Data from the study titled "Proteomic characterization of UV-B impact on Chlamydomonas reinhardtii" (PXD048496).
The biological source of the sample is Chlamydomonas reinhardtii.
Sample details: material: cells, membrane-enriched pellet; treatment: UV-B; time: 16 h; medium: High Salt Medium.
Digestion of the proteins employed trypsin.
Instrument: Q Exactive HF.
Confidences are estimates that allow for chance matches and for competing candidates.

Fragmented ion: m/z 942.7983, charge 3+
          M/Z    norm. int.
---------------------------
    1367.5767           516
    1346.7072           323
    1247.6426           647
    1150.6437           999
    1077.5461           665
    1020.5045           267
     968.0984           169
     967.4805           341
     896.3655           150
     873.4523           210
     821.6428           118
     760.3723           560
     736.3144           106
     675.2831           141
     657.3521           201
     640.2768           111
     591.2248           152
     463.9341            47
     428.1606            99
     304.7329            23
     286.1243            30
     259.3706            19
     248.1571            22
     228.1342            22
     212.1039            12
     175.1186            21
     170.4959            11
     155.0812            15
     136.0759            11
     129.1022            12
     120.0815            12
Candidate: LSHDQDAETANNAIVGLGFLGAGTNNAR (confidence 90%)
Theoretical neutral mass: 2825.3692 Da
Cleavages seen: 9 of 27
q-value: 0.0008
Taxon: Chlamydomonas reinhardtii
Order taken from the database: L1-E8, T9-A13, G16-L17, G21-A27
Annotation:
175.1186 → y1
760.3723 → y8
873.4523 → y9
1020.5045 → y10
1077.5461 → y11
1247.6426 → y13
1346.7072 → y14
896.3655 → b8
1367.5767 → b13
675.2831 → b13-H2O^2
228.1342 → int(GLG)
120.0815 → imm(F)